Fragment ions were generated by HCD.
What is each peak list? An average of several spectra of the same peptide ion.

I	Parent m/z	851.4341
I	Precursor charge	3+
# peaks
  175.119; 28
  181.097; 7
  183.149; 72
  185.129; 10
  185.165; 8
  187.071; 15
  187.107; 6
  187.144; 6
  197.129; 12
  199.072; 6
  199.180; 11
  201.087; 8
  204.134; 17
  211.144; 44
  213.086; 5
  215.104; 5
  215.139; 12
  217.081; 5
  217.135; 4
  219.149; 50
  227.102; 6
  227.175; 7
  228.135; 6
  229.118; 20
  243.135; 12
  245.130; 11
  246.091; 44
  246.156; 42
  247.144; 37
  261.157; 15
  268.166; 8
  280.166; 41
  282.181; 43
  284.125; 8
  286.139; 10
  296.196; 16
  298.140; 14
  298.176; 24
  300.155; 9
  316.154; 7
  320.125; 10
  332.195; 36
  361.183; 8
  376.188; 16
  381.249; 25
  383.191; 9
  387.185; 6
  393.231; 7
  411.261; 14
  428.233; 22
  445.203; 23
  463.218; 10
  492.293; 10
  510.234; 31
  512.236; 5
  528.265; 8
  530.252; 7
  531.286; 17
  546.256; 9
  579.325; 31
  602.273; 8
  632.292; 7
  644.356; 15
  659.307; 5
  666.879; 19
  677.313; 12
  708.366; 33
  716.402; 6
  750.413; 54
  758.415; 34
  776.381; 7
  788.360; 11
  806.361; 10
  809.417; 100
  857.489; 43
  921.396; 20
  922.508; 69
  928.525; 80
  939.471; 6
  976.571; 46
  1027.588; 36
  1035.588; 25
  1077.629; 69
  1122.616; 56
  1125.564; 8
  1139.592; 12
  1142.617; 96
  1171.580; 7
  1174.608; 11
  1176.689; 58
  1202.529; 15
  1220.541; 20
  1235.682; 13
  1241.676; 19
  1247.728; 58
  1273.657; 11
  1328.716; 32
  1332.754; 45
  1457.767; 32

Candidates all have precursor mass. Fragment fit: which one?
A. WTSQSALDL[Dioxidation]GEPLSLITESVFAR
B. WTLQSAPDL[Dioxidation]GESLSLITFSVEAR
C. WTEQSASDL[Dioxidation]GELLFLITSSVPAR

Final answer: A, WTSQSALDL[Dioxidation]GEPLSLITESVFAR. Ion matches (b and y): 12 for A, 8 for B and 3 for C.

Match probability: 99%
Explained peaks:
ion	m/z
y1	175.119
y2	246.156
internal PLS-H2O	280.166
internal GEP	284.125
internal ESV-H2O	298.140
internal PLS	298.176
internal ALD	300.155
internal ESV	316.154
internal SALD	387.185
internal PLSL	411.261
internal ESVF	463.218
y4	492.293
y5	579.325
y12 2+	666.879
y6	708.366
y7	809.417
y8	922.508
y9	1035.588
y10	1122.616
y22-H2O 2+	1174.608
b11-H2O	1202.529
b11	1220.541
y12	1332.754